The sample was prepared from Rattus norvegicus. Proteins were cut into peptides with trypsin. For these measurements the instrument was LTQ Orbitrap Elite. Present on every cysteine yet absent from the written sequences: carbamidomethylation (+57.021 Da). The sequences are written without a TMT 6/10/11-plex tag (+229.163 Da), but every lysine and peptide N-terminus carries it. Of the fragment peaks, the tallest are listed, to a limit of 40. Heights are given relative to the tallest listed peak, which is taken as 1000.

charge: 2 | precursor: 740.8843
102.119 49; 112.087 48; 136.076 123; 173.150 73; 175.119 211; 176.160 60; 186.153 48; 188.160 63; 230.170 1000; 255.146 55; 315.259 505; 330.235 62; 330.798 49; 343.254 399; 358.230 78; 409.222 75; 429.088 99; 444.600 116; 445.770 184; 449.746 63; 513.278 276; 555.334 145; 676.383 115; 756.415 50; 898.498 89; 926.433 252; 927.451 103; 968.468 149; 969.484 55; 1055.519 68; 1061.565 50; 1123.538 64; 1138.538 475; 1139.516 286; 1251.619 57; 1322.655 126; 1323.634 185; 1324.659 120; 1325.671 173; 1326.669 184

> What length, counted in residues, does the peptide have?
Residues: 12.

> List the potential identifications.
LPDSNAAYASSR, near certain

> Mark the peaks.
112.09 imm. R-NH3 | 136.08 imm. Y | 175.12 y1 | 230.17 cleaved tag | 315.26 a1 | 343.25 b1 | 555.33 b3 | 756.42 b5 | 926.43 y9

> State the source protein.
Family with sequence similarity 135, member A (Fam135a, A0A8I5ZQV8), residues 781 to 792.

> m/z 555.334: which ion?
m/z 555.334 corresponds to b3, i.e. the first 3 residues (LPD), charge 1+.

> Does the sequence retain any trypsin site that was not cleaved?
No missed sites.